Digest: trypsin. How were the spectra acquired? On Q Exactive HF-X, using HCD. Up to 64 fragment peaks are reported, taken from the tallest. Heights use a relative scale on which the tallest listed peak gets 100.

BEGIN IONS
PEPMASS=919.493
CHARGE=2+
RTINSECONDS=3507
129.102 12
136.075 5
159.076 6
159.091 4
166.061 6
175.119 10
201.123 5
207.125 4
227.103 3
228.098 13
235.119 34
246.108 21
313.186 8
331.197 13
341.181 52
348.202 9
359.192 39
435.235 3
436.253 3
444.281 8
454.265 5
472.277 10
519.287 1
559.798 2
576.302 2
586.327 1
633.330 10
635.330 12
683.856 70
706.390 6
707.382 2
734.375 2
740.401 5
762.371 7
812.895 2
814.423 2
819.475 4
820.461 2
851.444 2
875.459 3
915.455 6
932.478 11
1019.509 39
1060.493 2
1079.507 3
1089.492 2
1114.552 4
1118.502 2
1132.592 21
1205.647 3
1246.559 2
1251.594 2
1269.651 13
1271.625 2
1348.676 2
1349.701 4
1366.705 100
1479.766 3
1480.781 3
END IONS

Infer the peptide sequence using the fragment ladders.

With m/z 919.493 and charge 2+, the precursor has a neutral mass of 1836.971 Da.

Beginning at water plus a proton (19.018), read the y ions from the C-terminus:
y1 175.119: +156.101 = R
y? 519.287: +344.168 = an unread stretch
y? 633.330: +114.043 = maybe N, or G + G
y? 762.371: +129.041 = E
y? 875.459: +113.088 = L/I
y? 932.478: +57.019 = G
y? 1019.509: +87.031 = S
y? 1132.592: +113.083 = L/I
y? 1269.651: +137.059 = H
y? 1366.705: +97.054 = P
How far from the last y ion to MH+? 471.27 = an unread stretch

b-ion ladder, read starting at the N-terminus, from a single proton (1.007):
b2 159.076: +158.069 = a gap, perhaps A + S, or G + T
b3 246.108: +87.032 = S
b4 359.192: +113.084 = L/I
b5 472.277: +113.085 = L/I
b7 706.390: +234.113 = a gap, perhaps A + Y, or F + S, or H + P
b8 819.475: +113.085 = L/I
b? 1205.647: +386.172 = an unread stretch

These steps get as far as [158.069]SLLPHLSGLE[114.043][344.168]R, leaving the gaps open. I and L are not distinguished.

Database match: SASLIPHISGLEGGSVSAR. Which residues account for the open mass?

158.069: SA, 158.069 by calculation
114.043: GG, 114.043 by calculation
344.168: SVSA, 344.170 by calculation
Calculated mass 1836.969 Da; observed 1836.971 Da.

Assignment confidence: 99%
Identified fragments:
175.119 → y1+
519.287 → y5+
633.330 → y7+
762.371 → y8+
875.459 → y9+
932.478 → y10+
1019.509 → y11+
1132.592 → y12+
1269.651 → y13+
635.330 → y13++
1366.705 → y14+
683.856 → y14++
740.401 → y15++
159.076 → b2+
246.108 → b3+
359.192 → b4+
472.277 → b5+
706.390 → b7+
819.475 → b8+
1205.647 → b12+
915.455 → y10-NH3+
228.098 → b3-H2O+
341.181 → b4-H2O+
454.265 → b5-H2O+
331.197 → a4+
444.281 → a5+
201.123 → int SL
207.125 → int PH-CO
235.119 → int PH
348.202 → int IPH
435.235 → int PHIS